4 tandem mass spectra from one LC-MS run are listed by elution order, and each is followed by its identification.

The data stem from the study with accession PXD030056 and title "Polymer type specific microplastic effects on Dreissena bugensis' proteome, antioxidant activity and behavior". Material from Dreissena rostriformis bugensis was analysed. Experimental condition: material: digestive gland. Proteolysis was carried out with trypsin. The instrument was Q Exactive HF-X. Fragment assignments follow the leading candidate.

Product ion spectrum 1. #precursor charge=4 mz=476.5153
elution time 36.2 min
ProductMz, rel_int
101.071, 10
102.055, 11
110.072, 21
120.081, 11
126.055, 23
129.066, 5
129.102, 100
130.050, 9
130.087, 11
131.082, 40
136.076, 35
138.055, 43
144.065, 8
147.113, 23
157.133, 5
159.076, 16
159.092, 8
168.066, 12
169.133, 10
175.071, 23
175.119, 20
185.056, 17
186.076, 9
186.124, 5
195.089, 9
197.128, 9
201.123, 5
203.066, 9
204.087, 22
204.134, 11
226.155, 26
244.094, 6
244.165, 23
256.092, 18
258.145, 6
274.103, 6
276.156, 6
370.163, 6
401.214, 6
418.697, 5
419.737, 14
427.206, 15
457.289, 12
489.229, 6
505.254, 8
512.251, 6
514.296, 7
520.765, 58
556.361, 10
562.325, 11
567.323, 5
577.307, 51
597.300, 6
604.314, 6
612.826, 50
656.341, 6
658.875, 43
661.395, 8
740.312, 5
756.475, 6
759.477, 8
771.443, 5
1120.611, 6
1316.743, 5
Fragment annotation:
mz,ion
147.113,y(1) +K
204.134,y(2) +G
562.325,y(6)
661.395,y(7) +V
1120.611,y(11)
1316.743,y(13) +PV
658.875,y(13)(2+)
771.443,y(15)(2+) +PK
159.076,b(2) +SA
129.102,y(1)-H2O
130.087,y(1)-NH3
186.124,y(2)-H2O
131.082,a(2)
138.055,ox HexNAc fragment
144.065,ox HexNAc fragment
168.066,ox HexNAc-2H2O
186.076,ox HexNAc-H2O
204.087,ox HexNAc
567.323,Y0(3+)
258.145,TGV internal
102.055,imm. E
Leading candidate: SAPKPVETTKVTTGVGK + O-linked sugar of composition HexNAc1 (+203.079 Da) (site open)
Chance of being right: 90%
Other possibilities: nothing close

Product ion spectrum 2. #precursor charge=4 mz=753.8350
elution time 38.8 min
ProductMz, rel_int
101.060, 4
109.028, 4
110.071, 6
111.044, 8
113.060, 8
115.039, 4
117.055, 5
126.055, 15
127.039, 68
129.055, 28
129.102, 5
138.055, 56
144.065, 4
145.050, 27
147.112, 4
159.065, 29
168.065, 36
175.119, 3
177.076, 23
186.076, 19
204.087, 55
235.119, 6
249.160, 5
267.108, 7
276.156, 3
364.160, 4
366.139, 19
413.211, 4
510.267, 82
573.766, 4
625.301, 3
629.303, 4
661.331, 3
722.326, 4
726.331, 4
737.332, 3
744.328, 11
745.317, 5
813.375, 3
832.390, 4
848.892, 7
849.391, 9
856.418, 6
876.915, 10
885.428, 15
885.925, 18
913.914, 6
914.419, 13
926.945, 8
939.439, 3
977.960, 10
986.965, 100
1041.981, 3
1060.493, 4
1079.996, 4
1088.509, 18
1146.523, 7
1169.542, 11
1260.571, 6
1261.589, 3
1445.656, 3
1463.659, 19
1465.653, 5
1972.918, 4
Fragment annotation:
mz,ion
147.112,y(1) +K
276.156,y(2) +E
413.211,y(3) +H
510.267,y(4) +P
625.301,y(5) +D
726.331,y(6) +T
914.419,y(8) +ST
629.303,b(6)
856.418,b(8) +NI
1260.571,b(12)
129.102,y(1)-H2O
1261.589,y(11)-NH3
249.160,a(2)
138.055,ox HexNAc fragment
144.065,ox HexNAc fragment
168.065,ox HexNAc-2H2O
186.076,ox HexNAc-H2O
204.087,ox HexNAc
366.139,ox HexHexNAc
885.428,Y0(2+)
986.965,Y1(2+)
1088.509,Y2(2+)
1169.542,Y3(2+)
1972.918,Y1
235.119,PH internal
267.108,HE internal
364.160,PHE internal
110.071,imm. H
885.925,Y0(2+)+i
Leading candidate: LYAGSHNISTTDPHEK carrying about 1241 Da of N-glycan of unsettled composition, taking the precursor as the M+1 isotope peak
Chance of being right: 90%
Other possibilities: nothing close

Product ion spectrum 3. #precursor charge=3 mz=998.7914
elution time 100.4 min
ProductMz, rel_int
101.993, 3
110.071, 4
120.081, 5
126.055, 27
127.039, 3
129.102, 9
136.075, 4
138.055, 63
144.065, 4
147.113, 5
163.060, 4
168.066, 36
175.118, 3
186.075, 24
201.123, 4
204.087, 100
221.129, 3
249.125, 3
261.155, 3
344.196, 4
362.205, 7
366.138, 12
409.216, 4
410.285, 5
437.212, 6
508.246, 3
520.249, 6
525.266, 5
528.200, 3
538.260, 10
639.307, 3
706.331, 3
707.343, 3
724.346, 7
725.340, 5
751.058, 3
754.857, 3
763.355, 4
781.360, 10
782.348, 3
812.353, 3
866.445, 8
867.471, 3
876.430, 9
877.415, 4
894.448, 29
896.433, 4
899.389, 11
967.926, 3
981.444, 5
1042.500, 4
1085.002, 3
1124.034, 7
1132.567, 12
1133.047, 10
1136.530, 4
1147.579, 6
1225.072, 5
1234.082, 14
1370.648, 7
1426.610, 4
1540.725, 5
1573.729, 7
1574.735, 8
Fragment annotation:
mz,ion
147.113,y(1) +K
261.155,y(2) +N
362.205,y(3) +T
525.266,y(4) +Y
639.307,y(5) +N
1370.648,y(12)
437.212,b(4)
538.260,b(5) +T
724.346,b(6) +W
781.360,b(7) +G
894.448,b(8) +L
1147.579,b(11) +PGV
129.102,y(1)-H2O
344.196,y(3)-H2O
508.246,y(4)-NH3
520.249,b(5)-H2O
706.331,b(6)-H2O
763.355,b(7)-H2O
876.430,b(8)-H2O
754.857,b(14)-H2O(2+)
409.216,a(4)
866.445,a(8)
138.055,ox HexNAc fragment
144.065,ox HexNAc fragment
168.066,ox HexNAc-2H2O
186.075,ox HexNAc-H2O
204.087,ox HexNAc
366.138,ox HexHexNAc
528.200,ox Hex2HexNAc
1132.567,Y0(2+)
1234.082,Y1(2+)
201.123,TV internal
110.071,imm. H
136.075,imm. Y
Leading candidate: LGEHTWGLPGVYDTVN[Glycan:HexNAc2Hex2]YTNK
Chance of being right: 90%
Other possibilities: nothing close
Modifications: an N-glycan of composition HexNAc2Hex2 on N16
Theoretical neutral mass: 2993.3553 Da

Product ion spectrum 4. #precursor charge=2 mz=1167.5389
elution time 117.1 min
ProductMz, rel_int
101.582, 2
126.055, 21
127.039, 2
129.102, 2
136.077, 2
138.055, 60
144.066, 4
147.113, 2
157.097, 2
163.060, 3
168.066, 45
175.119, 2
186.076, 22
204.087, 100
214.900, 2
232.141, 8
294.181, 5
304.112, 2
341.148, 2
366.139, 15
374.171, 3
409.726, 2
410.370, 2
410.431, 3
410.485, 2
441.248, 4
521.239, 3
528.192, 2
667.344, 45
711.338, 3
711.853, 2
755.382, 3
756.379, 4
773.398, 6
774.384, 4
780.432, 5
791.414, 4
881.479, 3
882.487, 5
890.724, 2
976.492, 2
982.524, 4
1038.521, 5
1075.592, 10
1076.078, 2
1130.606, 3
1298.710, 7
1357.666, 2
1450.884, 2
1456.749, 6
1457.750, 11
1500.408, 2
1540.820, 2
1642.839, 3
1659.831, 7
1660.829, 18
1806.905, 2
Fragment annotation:
mz,ion
147.113,y(1) +K
294.181,y(2) +F
441.248,y(3) +F
667.344,y(5) +PE
780.432,y(6) +I
881.479,y(7) +T
982.524,y(8) +T
1357.666,y(12)
157.097,b(2) +VG
129.102,a(2)
138.055,ox HexNAc fragment
144.066,ox HexNAc fragment
168.066,ox HexNAc-2H2O
186.076,ox HexNAc-H2O
204.087,ox HexNAc
366.139,ox HexHexNAc
528.192,ox Hex2HexNAc
1456.749,Y0
1659.831,Y1
374.171,PEF internal
521.239,PEFF internal
Leading candidate: VGGNFTTIPEFFK, glycosylated (about 876 Da of glycan, composition uncertain), taking the precursor as the M+1 isotope peak
Chance of being right: 90%
Other possibilities: nothing close